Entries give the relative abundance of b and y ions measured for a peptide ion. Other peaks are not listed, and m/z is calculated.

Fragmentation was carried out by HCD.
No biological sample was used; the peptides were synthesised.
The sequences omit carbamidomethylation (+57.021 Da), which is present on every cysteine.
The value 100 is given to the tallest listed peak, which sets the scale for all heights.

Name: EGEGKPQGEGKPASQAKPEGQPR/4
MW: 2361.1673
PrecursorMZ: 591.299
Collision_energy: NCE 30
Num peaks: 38
187.071 8 b2
272.172 2 y2
316.114 2 b3
342.177 37 y6^2
406.225 4 y7^2
422.558 19 y12^3
441.743 1 y8^2
457.252 9 y4
501.230 2 b5
505.773 2 y9^2
546.285 4 y16^3
549.289 8 y10^2
584.807 6 y11^2
586.294 7 y5
588.971 2 y17^3
592.967 7 b18^3
621.322 42 y18^3
633.333 88 y12^2
664.020 3 y19^3
676.826 1 b14^2
683.027 15 y20^3
683.347 100 y6
697.381 7 y13^2
725.892 6 y14^2
726.042 7 y21^3
740.855 1 b15^2
745.049 11 y22^3
776.374 5 b16^2
783.363 2 b8
811.442 4 y7
818.924 3 y16^2
840.421 5 b17^2
882.479 3 y8
888.947 9 b18^2
912.406 2 b9
931.479 3 y18^2
969.427 2 b10
1097.522 1 b11

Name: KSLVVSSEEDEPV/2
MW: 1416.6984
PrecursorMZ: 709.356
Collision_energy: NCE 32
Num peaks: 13
118.086 2 y1
215.139 100 y2
329.218 1 b3
344.182 1 y3
428.287 6 b4
527.355 10 b5
537.769 1 b10^2
614.387 3 b6
701.419 2 b7
830.462 3 b8
959.504 3 b9
1074.531 8 b10
1203.574 21 b11

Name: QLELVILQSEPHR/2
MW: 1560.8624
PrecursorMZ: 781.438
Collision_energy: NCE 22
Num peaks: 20
175.119 7 y1
242.150 10 b2
371.193 6 b3
409.231 42 y3
484.277 15 b4
538.273 6 y4
583.345 25 b5
625.305 25 y5
660.867 11 y11^2
696.429 19 b6
753.364 100 y6
809.513 11 b7
866.448 35 y7
937.572 11 b8
979.532 53 y8
1078.600 24 y9
1153.646 4 b10
1191.684 11 y10
1320.727 20 y11
1387.758 5 b12

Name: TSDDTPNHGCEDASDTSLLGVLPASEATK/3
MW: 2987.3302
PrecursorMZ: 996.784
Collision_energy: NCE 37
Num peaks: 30
147.113 4 y1
189.087 16 b2
248.160 9 y2
304.114 10 b3
319.198 16 y3
352.185 2 y7^2
419.141 10 b4
448.240 9 y4
520.189 6 b5
535.272 22 y5
606.309 7 y6
665.236 4 b12^2
700.755 3 b13^2
703.362 100 y7
744.271 1 b14^2
801.784 3 b15^2
816.446 29 y8
852.308 2 b16^2
868.343 5 b8
915.515 7 y9
925.365 3 b9
972.536 34 y10
1085.395 4 b10
1085.620 12 y11
1198.704 2 y12
1214.438 4 b11
1329.465 8 b12
1400.502 7 b13
1487.534 3 b14
1602.561 3 b15

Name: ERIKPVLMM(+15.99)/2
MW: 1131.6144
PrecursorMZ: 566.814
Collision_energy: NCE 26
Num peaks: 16
166.053 76 y1
286.151 6 b2
297.094 85 y2
362.229 3 b6^2
399.235 3 b3
410.178 22 y3
418.771 18 b7^2
484.292 100 b8^2
502.293 41 y8^2
527.330 42 b4
606.299 33 y5
723.451 47 b6
734.394 2 y6
836.535 87 b7
847.478 6 y7
967.576 46 b8

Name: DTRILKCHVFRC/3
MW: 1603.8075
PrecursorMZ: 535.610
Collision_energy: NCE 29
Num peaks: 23
179.048 28 y1
217.082 4 b2
335.150 7 y2
359.676 57 y5^2
364.227 2 b6^2
373.183 7 b3
439.692 61 y6^2
444.242 34 b7^2
482.218 70 y3
486.267 9 b4
503.739 13 y7^2
512.771 85 b8^2
560.281 6 y8^2
562.306 59 b9^2
581.286 100 y4
599.351 24 b5
616.823 9 y9^2
635.840 4 b10^2
713.890 4 b11^2
718.345 50 y5
727.446 31 b6
878.376 13 y6
887.477 6 b7

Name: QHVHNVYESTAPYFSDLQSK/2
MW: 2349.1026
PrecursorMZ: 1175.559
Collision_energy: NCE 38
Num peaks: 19
147.113 11 y1
234.145 75 y2
266.125 78 b2
362.203 42 y3
365.193 74 b3
475.287 71 y4
502.252 16 b4
590.314 37 y5
598.278 58 b10^2
616.295 40 b5
677.346 62 y6
715.363 27 b6
824.415 45 y7
878.427 11 b7
1007.469 9 b8
1084.531 100 y9
1155.568 14 y10
1266.586 11 b11
1343.648 10 y12